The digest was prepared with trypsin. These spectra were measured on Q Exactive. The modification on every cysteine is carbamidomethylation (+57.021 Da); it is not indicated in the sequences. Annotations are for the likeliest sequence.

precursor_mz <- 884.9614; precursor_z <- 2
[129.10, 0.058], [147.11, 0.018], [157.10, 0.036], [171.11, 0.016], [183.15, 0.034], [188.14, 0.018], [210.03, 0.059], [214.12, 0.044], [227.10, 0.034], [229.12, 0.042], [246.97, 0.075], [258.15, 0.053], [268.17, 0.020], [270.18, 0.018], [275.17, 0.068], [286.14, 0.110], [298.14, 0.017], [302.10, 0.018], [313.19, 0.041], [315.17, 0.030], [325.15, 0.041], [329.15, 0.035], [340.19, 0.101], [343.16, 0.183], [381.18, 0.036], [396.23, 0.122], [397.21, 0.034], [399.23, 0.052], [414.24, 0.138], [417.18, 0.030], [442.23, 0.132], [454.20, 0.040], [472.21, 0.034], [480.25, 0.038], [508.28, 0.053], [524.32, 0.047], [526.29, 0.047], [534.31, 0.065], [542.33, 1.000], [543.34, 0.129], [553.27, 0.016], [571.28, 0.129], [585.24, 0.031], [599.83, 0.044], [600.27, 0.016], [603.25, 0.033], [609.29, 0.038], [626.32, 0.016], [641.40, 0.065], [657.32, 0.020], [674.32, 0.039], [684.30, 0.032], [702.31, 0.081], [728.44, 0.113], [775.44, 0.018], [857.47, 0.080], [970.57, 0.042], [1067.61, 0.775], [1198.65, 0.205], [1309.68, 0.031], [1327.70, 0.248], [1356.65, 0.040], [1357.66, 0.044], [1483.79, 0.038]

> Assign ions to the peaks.
147.11 = y1 +K, 275.17 = y2 +Q, 542.33 = y5 +PGI, 641.40 = y6 +V, 728.44 = y7 +S, 857.47 = y8 +E, 970.57 = y9 +I, 1067.61 = y10 +P, 534.31 = y10++, 1198.65 = y11 +M, 599.83 = y11++, 1327.70 = y12 +E, 1483.79 = y14 +GV, 286.14 = b3 +GDL, 343.16 = b4 +G, 442.23 = b5 +V, 571.28 = b6 +E, 702.31 = b7 +M, 129.10 = y1-H2O, 1309.68 = y12-H2O, 325.15 = b4-H2O, 553.27 = b6-H2O, 684.30 = b7-H2O, 258.15 = a3, 315.17 = a4, 414.24 = a5, 674.32 = a7, 157.10 = GV internal, 171.11 = LG internal, 229.12 = DL internal, 268.17 = PGI internal, 270.18 = LGV internal, 340.19 = PIE internal, 396.23 = PGIQ internal, 399.23 = LGVE internal, 417.18 = GVEM internal, 526.29 = PIESV internal

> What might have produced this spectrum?
GDLGVEMPIESVPGIQK
Reliability: 99%
Alternatives: none